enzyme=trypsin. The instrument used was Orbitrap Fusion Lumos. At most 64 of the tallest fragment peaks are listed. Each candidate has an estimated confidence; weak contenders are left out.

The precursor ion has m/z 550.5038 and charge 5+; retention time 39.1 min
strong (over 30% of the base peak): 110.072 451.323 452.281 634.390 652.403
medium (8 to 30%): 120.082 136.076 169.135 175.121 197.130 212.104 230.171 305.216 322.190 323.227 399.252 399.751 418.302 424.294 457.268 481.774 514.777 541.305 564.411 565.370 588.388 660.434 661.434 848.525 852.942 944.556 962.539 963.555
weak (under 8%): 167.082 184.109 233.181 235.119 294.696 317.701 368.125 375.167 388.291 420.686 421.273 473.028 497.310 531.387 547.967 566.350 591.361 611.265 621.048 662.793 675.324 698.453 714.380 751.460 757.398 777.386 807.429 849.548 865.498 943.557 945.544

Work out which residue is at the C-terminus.
It is lysine (K).

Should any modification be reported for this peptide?
Yes, the peptide carries a TMTpro tag on the N-terminus and a TMTpro tag on K18.

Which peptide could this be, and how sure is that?
1. (tmtpro)-FLSPVVPNYDNVHPNYHK(tmtpro) (99%)

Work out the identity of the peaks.
110.072 is imm. H, 120.082 is imm. F, 136.076 is imm. Y, 169.135 is int(PV-CO), 184.109 is int(PN-CO), 197.130 is int(PV), 212.104 is int(PN), 235.119 is int(HP), 294.696 is y2++, 305.216 is intact tag, 375.167 is int(PNY), 424.294 is a1, 451.323 is y1, 452.281 is b1, 481.774 is y5++, 565.370 is b2, 588.388 is y2, 634.390 is b3-H2O, 652.403 is b3, 714.380 is y9++, 751.460 is y3, 848.525 is b5, 852.942 is y11++, 865.498 is y4, 962.539 is y5

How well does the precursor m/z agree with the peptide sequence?
A theoretical m/z of 550.5009 puts the error at +5.3 ppm.